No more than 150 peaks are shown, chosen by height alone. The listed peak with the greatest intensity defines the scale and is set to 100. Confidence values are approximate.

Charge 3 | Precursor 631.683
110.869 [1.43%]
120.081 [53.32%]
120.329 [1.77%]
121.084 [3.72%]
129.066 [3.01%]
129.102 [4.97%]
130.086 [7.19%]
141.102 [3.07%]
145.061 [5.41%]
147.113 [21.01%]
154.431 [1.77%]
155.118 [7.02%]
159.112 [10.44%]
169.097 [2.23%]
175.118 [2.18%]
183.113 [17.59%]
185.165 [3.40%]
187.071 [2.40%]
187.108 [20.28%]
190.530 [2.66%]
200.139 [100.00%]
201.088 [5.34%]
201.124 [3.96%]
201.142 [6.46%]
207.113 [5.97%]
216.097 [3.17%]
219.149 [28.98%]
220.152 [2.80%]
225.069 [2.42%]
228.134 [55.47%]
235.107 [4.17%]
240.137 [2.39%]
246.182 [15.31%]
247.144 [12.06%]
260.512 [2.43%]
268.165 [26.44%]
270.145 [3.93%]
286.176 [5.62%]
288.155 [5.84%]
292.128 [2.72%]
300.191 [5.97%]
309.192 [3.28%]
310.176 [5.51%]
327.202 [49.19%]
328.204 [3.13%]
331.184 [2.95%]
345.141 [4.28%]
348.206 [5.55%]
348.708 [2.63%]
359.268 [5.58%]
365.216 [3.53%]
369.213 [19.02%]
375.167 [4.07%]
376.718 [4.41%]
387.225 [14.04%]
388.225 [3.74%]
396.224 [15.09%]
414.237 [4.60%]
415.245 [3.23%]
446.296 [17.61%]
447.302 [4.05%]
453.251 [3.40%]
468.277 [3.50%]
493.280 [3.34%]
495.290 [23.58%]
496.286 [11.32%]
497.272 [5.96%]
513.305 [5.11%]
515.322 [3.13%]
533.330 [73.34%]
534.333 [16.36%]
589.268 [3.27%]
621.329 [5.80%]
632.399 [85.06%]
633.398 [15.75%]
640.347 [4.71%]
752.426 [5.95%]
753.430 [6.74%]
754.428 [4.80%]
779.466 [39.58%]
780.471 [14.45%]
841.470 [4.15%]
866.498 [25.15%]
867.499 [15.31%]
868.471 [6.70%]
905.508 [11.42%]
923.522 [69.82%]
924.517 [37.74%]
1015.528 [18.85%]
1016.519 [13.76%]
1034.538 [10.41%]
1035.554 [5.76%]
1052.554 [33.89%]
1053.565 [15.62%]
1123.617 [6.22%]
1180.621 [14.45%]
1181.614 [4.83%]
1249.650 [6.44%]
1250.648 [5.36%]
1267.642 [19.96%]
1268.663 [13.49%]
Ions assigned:
ion	m/z
y1	147.11
y2	246.18
y3	359.27
y4	446.30
y5	533.33
y7	779.47
y8	866.50
y9	923.52
y10	1052.55
y12	1180.62
y13	1267.64
b2	228.13
b3	327.20
b4	414.24
b5	513.31
b9	841.47
y1-18	129.10
y1-17	130.09
y5-18	515.32
y9-18	905.51
y9-18^2	453.25
y10-18	1034.54
y13-18	1249.65
b3-18	309.19
b3-17	310.18
b4-18	396.22
b5-18	495.29
b8-18	752.43
a2	200.14
internal-GA	129.07
internal-SG	145.06
internal-VS-28	159.11
internal-VS-18	169.10
internal-LS-18	183.11
internal-EG	187.07
internal-VS	187.11
internal-AE	201.09
internal-LS	201.12
internal-SF-28	207.11
internal-SGA	216.10
internal-FV-28	219.15
internal-SF	235.11
internal-FV	247.14
internal-VSV-18	268.17
internal-SSL-18	270.15
internal-VSV	286.18
internal-SSL	288.16
internal-GSF	292.13
internal-LVS	300.19
internal-SGAE	345.14
internal-SVLS	387.23
Imm-F	120.08
Imm-F iso1	121.08
a2 iso1	201.14
internal-FV-28 iso1	220.15
b3 iso1	328.20
internal-SVLS iso1	388.23
y4 iso1	447.30
y5 iso1	534.33
y7 iso1	780.47
y8 iso1	867.50
y9 iso1	924.52
y10 iso1	1053.57
y13-18 iso1	1250.65
Possible peptides:
1) NLVSVLSGAEGSFVSSLVK (0.99)
Molecular formula: C84H141N21O28 | Bond coverage: 15 of 18 | Measured neutral mass: 1892.027 Da

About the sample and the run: This one is from Homo sapiens. Note that fragmentation was by HCD.